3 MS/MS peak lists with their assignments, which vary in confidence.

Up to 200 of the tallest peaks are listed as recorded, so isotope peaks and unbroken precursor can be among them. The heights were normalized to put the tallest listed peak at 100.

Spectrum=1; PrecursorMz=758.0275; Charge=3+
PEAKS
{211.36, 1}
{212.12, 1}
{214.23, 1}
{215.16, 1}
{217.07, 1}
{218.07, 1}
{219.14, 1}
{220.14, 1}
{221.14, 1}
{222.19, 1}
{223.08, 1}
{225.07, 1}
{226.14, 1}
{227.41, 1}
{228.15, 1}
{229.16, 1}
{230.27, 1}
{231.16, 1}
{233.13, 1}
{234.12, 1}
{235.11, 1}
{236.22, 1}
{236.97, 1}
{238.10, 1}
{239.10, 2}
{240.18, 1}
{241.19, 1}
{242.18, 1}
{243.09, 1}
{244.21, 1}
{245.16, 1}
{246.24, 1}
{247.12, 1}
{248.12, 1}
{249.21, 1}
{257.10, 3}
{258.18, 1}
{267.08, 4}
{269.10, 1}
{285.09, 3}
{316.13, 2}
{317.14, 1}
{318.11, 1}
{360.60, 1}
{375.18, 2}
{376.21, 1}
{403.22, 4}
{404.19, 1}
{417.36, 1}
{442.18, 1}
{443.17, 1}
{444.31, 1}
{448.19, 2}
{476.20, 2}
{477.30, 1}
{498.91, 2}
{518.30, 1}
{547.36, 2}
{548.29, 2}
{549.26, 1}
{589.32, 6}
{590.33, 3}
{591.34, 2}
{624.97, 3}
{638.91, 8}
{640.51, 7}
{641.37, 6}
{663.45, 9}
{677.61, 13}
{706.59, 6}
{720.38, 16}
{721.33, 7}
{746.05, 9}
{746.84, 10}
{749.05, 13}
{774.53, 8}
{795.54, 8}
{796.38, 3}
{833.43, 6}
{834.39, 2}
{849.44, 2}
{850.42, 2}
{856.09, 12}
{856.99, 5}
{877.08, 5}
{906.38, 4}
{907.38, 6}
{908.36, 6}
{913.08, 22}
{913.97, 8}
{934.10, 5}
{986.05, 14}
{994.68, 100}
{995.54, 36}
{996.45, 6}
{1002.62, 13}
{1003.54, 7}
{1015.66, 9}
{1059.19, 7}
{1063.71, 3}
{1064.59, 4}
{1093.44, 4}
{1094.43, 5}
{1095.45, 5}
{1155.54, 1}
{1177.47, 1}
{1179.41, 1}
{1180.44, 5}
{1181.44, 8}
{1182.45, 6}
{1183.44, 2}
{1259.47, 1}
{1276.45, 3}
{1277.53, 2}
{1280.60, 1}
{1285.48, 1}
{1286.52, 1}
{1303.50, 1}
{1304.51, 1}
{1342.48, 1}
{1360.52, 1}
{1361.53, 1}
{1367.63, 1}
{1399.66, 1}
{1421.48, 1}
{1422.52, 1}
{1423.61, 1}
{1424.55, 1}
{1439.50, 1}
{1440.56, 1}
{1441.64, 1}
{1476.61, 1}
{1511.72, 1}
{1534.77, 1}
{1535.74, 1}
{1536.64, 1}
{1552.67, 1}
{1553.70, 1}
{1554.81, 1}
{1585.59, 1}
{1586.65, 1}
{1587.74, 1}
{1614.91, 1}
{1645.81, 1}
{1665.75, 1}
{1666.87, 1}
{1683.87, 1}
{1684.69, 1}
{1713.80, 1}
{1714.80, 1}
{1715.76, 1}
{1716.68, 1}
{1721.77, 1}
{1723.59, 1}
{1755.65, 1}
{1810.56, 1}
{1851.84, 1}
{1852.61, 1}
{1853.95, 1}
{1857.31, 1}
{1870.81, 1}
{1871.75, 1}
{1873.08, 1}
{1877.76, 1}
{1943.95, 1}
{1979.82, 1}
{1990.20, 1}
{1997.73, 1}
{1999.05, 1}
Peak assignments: 403.22 -> y3 +KQK; 720.38 -> y6 +MAD; 833.43 -> y7 +I; 774.53 -> y13++; 856.09 -> y14++ +Y; 913.08 -> y15++ +N; 994.68 -> y16++ +Y; 663.45 -> y16+++; 1059.19 -> y17++ +E; 706.59 -> y17+++; 285.09 -> b2 +(+42.01)-LE; 1276.45 -> b10; 638.91 -> b10++; 267.08 -> b2-H2O; 404.19 -> y3 isotope; 721.33 -> y6 isotope; 834.39 -> y7 isotope; 1277.53 -> b10 isotope
Peptide: (+42.01)-LEYNYNSHNVYIMADKQK (fairly high, 85%)

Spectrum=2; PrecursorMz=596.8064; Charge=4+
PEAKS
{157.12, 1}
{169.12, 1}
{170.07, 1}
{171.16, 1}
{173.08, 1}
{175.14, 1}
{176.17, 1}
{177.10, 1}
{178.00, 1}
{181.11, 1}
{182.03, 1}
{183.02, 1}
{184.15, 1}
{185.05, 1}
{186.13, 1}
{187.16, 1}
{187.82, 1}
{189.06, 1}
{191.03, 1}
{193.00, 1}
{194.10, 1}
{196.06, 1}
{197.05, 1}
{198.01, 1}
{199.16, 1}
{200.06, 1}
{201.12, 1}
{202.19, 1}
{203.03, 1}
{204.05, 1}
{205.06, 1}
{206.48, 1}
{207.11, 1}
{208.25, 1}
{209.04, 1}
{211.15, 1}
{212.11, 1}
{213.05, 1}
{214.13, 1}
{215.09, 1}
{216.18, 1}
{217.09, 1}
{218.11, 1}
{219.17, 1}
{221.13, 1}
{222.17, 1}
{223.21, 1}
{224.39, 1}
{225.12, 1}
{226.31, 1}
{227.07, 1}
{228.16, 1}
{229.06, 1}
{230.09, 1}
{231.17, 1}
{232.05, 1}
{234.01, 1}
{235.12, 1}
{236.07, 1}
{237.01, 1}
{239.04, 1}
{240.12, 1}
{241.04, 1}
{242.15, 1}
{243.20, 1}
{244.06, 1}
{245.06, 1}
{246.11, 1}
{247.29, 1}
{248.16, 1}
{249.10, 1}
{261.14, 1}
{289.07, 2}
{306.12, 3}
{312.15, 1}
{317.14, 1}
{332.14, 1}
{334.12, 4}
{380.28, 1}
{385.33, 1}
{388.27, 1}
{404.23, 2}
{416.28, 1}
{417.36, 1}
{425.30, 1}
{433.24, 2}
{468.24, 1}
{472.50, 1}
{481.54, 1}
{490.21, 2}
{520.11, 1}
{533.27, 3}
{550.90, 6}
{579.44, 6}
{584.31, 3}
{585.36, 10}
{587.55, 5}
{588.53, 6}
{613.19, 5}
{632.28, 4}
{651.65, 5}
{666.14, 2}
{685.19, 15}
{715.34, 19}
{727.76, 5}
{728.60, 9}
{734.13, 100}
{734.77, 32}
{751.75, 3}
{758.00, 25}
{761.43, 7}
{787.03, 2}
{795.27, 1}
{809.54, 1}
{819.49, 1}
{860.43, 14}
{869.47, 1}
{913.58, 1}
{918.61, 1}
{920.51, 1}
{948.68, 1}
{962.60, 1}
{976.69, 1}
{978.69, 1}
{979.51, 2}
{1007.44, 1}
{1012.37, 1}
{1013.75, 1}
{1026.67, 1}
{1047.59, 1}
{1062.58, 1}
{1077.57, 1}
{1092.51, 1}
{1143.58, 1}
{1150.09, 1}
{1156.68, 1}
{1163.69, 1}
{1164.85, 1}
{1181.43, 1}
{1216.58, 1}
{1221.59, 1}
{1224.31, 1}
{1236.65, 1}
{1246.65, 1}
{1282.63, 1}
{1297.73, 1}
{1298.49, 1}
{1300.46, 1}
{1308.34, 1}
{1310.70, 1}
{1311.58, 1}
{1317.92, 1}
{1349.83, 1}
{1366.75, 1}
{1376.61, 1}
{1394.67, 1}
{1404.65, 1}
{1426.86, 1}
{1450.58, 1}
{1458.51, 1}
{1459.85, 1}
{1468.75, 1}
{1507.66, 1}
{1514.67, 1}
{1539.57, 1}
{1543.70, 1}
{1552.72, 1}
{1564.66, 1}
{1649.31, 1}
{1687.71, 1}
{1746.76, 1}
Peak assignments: 613.19 -> y14+++; 651.65 -> y15+++ +D; 685.19 -> y16+++ +T; 758.00 -> y18+++ +AF; 579.44 -> y4-NH3; 860.43 -> y13-H2O++; 734.13 -> y17+++ or b7
Peptide: LAFTDVSIKNFEEFFNLH(+57.02)R (very low, 15%); LAFTDVSIK(+57.02)NFEEFFNLHR (very low, 10%); LAFTD(+57.02)VSIKNFEEFFNLHR (very low, 5%)
Same sequence; the site is what is uncertain.

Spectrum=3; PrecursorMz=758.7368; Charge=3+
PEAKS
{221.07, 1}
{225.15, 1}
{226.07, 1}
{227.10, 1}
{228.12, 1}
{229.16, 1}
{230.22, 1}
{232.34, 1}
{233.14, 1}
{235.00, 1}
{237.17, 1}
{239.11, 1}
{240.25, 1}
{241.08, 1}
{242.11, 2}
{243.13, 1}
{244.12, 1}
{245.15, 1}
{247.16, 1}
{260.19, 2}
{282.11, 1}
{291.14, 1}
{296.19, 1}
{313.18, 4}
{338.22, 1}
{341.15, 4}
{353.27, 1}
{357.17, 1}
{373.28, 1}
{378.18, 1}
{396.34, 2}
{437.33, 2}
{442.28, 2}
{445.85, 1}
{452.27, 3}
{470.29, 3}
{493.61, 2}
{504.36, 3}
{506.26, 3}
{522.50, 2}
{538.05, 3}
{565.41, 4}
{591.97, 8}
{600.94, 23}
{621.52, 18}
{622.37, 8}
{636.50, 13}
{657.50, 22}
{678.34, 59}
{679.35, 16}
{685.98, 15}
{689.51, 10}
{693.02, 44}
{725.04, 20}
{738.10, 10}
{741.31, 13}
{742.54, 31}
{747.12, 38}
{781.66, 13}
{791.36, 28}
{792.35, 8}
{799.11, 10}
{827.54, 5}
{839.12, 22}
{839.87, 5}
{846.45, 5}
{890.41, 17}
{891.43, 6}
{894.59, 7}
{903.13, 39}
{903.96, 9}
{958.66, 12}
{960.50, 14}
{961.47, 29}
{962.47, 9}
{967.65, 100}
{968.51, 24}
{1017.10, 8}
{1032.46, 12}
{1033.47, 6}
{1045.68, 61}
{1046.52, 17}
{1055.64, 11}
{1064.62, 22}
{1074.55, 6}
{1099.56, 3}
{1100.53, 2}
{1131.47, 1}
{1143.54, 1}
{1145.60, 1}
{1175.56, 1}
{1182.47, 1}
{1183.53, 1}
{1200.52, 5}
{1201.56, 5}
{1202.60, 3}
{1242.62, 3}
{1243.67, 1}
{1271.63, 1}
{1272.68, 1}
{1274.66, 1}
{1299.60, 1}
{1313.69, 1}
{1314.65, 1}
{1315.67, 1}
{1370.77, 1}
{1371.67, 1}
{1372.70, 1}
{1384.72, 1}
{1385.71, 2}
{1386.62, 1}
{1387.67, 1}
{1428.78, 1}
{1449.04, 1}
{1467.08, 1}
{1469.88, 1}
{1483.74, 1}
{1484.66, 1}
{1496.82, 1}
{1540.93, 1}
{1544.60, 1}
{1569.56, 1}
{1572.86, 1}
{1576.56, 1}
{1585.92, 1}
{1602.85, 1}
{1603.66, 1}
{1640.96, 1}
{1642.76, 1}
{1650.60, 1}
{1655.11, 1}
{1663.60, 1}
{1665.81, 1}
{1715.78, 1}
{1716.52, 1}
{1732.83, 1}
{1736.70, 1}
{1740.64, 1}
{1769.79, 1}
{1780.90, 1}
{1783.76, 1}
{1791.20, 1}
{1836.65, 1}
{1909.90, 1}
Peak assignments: no ion series assigned
Peptide: none found

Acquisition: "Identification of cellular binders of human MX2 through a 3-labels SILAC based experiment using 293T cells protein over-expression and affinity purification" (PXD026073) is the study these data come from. Sample origin: Homo sapiens. The study searches for cellular proteins that bind the interferon-induced antiviral protein MX2 in human 293T cells. Tagged MX2, MX1, the MX2 R11-13A mutant, GFP or GFP fused to the MX2 amino-terminal domain, or empty vector were over-expressed in cells labelled by 3-plex SILAC, affinity purified, pooled and compared by binding protein ratios. The proteins underwent trypsin digestion. Mass spectrometer used: LTQ Orbitrap Velos. MS2 resolution: low (0.5 m/z tolerance).